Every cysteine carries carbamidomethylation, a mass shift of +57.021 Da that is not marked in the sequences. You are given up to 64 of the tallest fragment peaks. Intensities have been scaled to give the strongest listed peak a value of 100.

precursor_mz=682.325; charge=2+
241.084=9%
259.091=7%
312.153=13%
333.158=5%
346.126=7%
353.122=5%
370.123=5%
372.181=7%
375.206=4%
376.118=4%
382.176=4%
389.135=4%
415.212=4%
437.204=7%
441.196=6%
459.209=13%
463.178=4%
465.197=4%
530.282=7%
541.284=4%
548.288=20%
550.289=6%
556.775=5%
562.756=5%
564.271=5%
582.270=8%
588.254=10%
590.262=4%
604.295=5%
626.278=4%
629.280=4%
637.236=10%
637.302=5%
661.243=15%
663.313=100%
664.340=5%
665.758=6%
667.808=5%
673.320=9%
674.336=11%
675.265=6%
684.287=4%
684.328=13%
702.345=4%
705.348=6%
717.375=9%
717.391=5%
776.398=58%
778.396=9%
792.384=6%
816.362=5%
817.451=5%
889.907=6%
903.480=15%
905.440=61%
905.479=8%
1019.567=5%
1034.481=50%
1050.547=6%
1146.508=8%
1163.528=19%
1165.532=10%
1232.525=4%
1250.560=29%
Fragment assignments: [(548.288, "y4"), (663.313, "y5"), (776.398, "y6"), (905.440, "y7"), (1034.481, "y8"), (1163.528, "y9"), (582.270, "y9++"), (1250.560, "y10"), (459.209, "b4"), (588.254, "b5"), (816.362, "b7"), (1146.508, "y9-NH3"), (312.153, "b3-H2O"), (441.196, "b4-H2O"), (673.320, "precursor-H2O++"), (241.084, "int EE-H2O"), (259.091, "int EE"), (346.126, "int SEE"), (376.118, "int DEM")]
Sequences that fit:
1. LSEEEIDEMLR | 99%
Elemental formula: C56H94N14O23S; Backbone bonds with an ion: 7 of 10; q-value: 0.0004; Observed mass: 1362.635 Da; Residues the ladder does not order: E8-R11

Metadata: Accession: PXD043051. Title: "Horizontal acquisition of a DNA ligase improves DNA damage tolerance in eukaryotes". Sample origin: Adineta vaga. Recorded for this sample: material: whole animal soluble protein extract. Proteins were subjected to digestion with trypsin. Which instrument? timsTOF Pro.